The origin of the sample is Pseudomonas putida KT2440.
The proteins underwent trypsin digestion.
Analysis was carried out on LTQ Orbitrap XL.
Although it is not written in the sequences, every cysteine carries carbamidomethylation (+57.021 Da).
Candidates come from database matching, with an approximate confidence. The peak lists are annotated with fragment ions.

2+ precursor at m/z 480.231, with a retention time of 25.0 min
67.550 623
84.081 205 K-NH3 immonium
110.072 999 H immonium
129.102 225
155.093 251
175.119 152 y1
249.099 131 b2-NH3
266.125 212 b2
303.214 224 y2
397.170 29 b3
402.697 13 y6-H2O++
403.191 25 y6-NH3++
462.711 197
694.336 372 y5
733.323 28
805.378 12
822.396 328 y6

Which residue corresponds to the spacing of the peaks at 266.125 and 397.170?
The interval measures 131.045 and matches methionine (M), residue mass 131.040.

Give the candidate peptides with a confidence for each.
HQMMEKR, high

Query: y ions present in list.
y1, y2, y5 and y6.

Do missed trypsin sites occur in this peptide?
Yes, 1; the enzyme did not cut after K6.